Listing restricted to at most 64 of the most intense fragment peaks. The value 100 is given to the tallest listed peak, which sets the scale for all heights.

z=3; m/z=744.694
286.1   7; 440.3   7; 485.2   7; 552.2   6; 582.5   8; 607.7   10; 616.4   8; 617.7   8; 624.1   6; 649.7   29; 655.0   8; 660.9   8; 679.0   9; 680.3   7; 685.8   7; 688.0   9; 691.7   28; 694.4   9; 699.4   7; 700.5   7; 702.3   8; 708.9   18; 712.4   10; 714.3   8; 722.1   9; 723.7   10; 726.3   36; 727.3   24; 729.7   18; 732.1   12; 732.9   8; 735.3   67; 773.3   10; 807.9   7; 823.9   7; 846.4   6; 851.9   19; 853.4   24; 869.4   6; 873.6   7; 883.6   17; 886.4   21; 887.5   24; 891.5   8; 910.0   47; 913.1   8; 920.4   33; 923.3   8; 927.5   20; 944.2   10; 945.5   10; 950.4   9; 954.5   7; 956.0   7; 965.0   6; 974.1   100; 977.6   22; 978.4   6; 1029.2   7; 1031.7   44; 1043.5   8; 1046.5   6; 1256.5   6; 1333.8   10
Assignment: (+57.02)-LDGALC(+57.02)SYTEKDKQDYLR
Probability: 70%
Other contenders: LD(+57.02)GALC(+57.02)SYTEKDKQDYLR - 5%
The doubt is over which residue is modified.
Measured neutral mass: 2231.060 Da
Matched peaks (best match):
y5: 694.4
y11++: 729.7
y12++: 773.3
y13++: 853.4
y14++: 910.0
y15++: 945.5
y16++: 974.1
y17++: 1031.7
y17+++: 688.0
b2: 286.1
b15++: 891.5
y7-NH3 or b8-NH3: 920.4

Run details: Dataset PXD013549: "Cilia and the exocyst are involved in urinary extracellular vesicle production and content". Origin (species): Canis lupus familiaris. Digestion protease: trypsin. Acquisition was done on LTQ Orbitrap Elite. Fragment m/z values are accurate only to about 0.5.